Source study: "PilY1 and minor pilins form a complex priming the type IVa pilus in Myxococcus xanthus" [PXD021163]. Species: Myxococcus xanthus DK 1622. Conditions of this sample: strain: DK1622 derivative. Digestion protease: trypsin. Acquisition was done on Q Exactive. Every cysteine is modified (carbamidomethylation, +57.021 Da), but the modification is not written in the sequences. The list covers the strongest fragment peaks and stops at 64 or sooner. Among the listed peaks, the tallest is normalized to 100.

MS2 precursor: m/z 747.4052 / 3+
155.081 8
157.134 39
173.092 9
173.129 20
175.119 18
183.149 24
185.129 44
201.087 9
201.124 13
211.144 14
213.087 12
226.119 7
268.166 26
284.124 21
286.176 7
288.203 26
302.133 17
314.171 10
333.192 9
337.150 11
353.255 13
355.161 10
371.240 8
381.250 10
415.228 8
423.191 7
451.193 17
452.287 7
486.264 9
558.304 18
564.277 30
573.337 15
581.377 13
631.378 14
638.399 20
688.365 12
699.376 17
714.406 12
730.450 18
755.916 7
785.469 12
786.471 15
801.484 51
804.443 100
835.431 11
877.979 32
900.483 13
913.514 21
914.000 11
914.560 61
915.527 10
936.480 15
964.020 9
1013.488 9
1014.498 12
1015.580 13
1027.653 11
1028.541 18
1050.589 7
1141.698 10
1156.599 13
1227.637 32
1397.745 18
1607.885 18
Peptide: LAETAFPLGIAQQWRPQWK
Match confidence: 99%
Lower-ranked matches: none in contention
Modifications: none
Formula: C106H158N28O26
Calculated mass: 2239.1902 Da
Mass error: +1.6 ppm
Intensity explained: 44%
Bond coverage: 13 of 18
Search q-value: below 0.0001
From protein: Uncharacterized protein (MXAN_1453, Q1DCB3)
Stretches of unproven order: L1-A2, T4-A5, Q13-W14, P16-Q17, W18-K19
Assignments:
- 157.134: a2
- 185.129: b2
- 268.166: PLG internal
- 284.124: AET-H2O internal
- 286.176: a3
- 302.133: AET internal
- 314.171: b3
- 333.192: y2
- 381.250: PLGI internal
- 452.287: PLGIA internal
- 558.304: y4
- 699.376: y11++
- 714.406: y5
- 755.916: y12++
- 804.443: y13++
- 877.979: y14++
- 900.483: b9
- 964.020: y16++
- 1028.541: y7
- 1156.599: y8
- 1227.637: y9
- 1397.745: y11
- 1607.885: y13